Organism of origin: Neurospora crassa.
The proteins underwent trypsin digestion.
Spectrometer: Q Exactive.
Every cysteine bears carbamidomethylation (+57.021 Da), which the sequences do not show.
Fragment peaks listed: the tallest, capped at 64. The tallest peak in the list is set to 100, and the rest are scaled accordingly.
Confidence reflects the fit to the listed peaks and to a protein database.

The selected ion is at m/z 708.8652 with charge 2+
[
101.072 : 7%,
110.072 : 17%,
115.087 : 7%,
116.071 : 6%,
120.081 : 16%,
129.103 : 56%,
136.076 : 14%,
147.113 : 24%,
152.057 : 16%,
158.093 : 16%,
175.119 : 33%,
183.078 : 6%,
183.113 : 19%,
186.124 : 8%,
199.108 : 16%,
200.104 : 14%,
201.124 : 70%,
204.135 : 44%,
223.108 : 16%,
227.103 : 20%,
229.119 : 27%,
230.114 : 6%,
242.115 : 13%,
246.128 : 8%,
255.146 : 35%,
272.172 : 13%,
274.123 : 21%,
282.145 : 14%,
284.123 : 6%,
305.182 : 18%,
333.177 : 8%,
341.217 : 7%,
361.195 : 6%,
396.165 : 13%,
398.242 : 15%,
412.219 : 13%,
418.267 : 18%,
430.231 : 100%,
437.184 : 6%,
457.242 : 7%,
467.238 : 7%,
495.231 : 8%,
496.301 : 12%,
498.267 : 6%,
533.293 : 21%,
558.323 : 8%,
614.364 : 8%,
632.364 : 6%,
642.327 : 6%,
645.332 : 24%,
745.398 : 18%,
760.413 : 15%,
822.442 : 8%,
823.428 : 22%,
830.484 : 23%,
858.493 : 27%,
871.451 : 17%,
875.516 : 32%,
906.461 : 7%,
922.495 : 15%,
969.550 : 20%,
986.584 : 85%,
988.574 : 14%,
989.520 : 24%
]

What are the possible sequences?
EVAQTQQVDLSAK [probable, 90%]

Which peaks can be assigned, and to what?
imm(Q) 101.072, y1-H2O 129.103, y1 147.113, a2 201.124, b2 229.119, b3-H2O 282.145, y3 305.182, y4 418.267, internal-TQQV 457.242, y5 533.293, y6 632.364, y7 760.413, y8-NH3 871.451, y9 989.520